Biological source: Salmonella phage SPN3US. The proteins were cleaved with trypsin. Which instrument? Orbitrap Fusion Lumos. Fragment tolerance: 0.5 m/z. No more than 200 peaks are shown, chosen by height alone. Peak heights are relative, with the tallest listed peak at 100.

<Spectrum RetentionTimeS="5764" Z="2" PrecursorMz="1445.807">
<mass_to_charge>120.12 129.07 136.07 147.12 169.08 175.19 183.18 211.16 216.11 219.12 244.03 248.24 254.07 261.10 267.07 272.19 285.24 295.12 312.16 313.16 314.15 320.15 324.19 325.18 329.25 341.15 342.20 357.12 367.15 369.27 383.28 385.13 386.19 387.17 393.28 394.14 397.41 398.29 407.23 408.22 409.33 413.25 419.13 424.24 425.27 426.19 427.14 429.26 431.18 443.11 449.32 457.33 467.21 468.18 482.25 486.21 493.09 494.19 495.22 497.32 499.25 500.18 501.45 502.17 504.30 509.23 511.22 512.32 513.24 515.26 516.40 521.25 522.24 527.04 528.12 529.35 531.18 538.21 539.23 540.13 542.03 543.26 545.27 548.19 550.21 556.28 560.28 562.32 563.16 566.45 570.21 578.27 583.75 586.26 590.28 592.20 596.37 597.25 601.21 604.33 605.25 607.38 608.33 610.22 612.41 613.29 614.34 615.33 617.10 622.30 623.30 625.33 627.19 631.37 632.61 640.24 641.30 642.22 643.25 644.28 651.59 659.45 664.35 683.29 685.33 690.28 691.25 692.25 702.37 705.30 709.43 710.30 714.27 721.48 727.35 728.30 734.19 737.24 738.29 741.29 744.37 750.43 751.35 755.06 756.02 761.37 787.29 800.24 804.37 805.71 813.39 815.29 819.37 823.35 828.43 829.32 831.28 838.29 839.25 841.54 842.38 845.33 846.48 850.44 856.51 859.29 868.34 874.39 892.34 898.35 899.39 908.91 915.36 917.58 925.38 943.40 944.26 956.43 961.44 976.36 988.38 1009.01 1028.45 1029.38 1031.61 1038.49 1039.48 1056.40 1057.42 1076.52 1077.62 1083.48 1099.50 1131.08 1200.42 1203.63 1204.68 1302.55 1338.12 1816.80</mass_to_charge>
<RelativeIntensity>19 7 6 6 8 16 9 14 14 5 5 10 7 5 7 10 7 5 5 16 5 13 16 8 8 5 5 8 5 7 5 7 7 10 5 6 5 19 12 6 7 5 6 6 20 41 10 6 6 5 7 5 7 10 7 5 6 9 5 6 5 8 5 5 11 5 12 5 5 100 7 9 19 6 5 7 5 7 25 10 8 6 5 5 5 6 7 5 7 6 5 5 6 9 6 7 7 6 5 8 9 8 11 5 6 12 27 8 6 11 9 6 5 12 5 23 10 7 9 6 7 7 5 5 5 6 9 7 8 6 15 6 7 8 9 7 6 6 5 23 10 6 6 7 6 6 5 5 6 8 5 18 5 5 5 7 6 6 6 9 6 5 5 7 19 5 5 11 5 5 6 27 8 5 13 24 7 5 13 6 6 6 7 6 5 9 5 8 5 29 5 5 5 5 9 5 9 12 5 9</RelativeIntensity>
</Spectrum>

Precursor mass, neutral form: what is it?
That works out to 2889.599 Da: (m/z − 1.00728) × 2.

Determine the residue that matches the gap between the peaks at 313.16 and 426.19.
Taking the difference yields 113.03, in agreement with leucine or isoleucine (L/I), residue mass 113.08.

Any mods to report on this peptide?
None to report.

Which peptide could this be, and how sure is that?
TNPLLTSFSLPPFSAIKPEHVVPAVTK
Estimated confidence: almost certain, 99%
Could also be: nothing close

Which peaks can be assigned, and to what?
147.12: y1, 248.24: y2, 515.26: y5, 614.34: y6, 850.44: y8, 1076.52: y10, 1204.68: y11, 908.91: y17(2+), 216.11: b2, 313.16: b3, 426.19: b4, 539.23: b5, 640.24: b6, 727.35: b7, 874.39: b8, 961.44: b9, 129.07: y1-H2O, 596.37: y6-H2O, 295.12: b3-H2O, 521.25: b5-H2O, 522.24: b5-NH3, 622.30: b6-H2O, 709.43: b7-H2O, 856.51: b8-H2O, 943.40: b9-H2O, 398.29: a4, 511.22: a5, 612.41: a6, 120.12: imm F, 427.14: b4 13C, 516.40: y5 13C, 540.13: b5 13C, 615.33: y6 13C, 641.30: b6 13C, 944.26: b9-H2O 13C, 1077.62: y10 13C

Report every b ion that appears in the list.
b2, b3, b4, b5, b6, b7, b8 and b9.